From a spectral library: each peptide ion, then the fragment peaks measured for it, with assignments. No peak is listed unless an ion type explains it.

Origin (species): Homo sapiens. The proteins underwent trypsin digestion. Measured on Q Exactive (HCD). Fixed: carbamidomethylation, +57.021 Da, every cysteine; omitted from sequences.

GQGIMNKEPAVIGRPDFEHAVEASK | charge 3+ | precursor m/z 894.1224
110.071	20	Imm-H
129.102	25	y1-H2O
147.112	13	y1
169.061	12	b2-NH3
186.087	37	b2
234.145	21	y2
243.108	58	b3
305.181	32	y3
328.197	26	a4
356.193	13	b4
434.223	35	y4
503.227	7	int. MNKE
533.291	12	y5
604.330	12	y6
693.346	24	y12++
741.386	10	y7
778.397	7	y14++
832.429	15	b16++
840.404	8	b8-H2O
858.411	23	b8
888.450	29	precursor-NH3+++
888.780	62	precursor-NH3+++ isotope
903.469	9	y17-NH3++
911.973	52	y17++
912.474	100	y17++ isotope
970.487	13	b18++
970.988	26	b18++ isotope
976.496	19	y18++
1017.498	14	y9
1040.538	15	y19++
1041.043	35	y19++ isotope
1097.564	17	y20++
1163.088	21	y21++
1229.580	9	y11
Estimated probability: 0.99

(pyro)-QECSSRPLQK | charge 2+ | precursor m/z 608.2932
101.071	21	Imm-Q
129.102	100	y1-H2O
130.086	39	y1-NH3
133.043	51	Imm-C(cam)
147.112	60	y1
241.081	13	b2
257.161	25	y2-H2O
258.144	43	y2-NH3
275.171	22	y2
339.201	14	int. PLQ
357.135	5	b6-H2O++
401.111	37	b3
408.239	7	y7++
468.283	4	y4-NH3
479.740	6	y8-NH3++
485.308	34	y4
488.254	31	y8++
599.288	5	precursor-H2O++
599.778	31	precursor-NH3++
641.404	12	y5
711.410	17	y6-NH3
728.441	25	y6
731.275	75	b6
798.442	15	y7-NH3
815.471	44	y7
913.417	47	a8
941.412	93	b8
975.498	14	y8
1041.473	21	a9
1069.470	75	b9
Estimated probability: 0.99

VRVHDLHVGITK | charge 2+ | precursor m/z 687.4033
110.071	12	Imm-H
129.102	12	y1-H2O
130.086	4	y1-NH3
147.112	12	y1
230.150	10	y2-H2O
239.150	11	b2-NH3
248.160	37	y2
251.150	3	int. LH
256.176	6	b2
270.180	2	int. VGI
272.160	3	int. GIT
350.217	2	int. LHV
361.243	7	y3
371.228	2	int. VGIT
407.239	5	int. LHVG
418.265	44	y4
420.234	3	b7-H2O++
429.240	50	b7++
469.768	2	b8-H2O++
478.774	23	b8++
492.298	6	b4
498.772	3	b9-NH3++
507.284	100	b9++
517.333	22	y5
563.826	32	b10++
590.300	3	b5-NH3
605.344	28	b11-H2O++
607.329	71	b5
614.349	14	b11++
654.391	9	y6
678.396	26	precursor-H2O++
720.412	24	b6
767.475	23	y7
829.478	7	a7
857.471	41	b7
882.501	7	y8
928.545	24	a8
956.540	26	b8
1013.561	15	b9
1019.561	5	y9
1098.650	16	a10
1118.628	6	y10
1126.644	20	b10
1209.679	4	b11-H2O
Estimated probability: 0.99

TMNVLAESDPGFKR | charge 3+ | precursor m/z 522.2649
102.055	7	Imm-E
120.081	4	Imm-F
157.133	7	int. LA-CO
173.092	5	int. AE-CO
175.119	16	y1
185.128	10	int. LA
185.165	7	int. VL-CO
186.124	31	int. NV-CO
201.087	9	int. AE
205.100	39	a2
213.160	6	int. VL
214.119	18	int. NV
233.095	18	b2
246.091	6	int. MN
302.682	37	y5++
327.202	9	int. NVL
347.138	16	b3
418.212	4	a4
446.206	5	b4
459.227	4	y8-H2O++
468.231	4	y8++
503.751	11	y9++
507.303	10	y4
560.293	10	y10++
604.355	100	y5
719.383	4	y6
806.414	15	y7
935.456	18	y8
1006.493	28	y9
1119.577	16	y10
Estimated probability: 0.99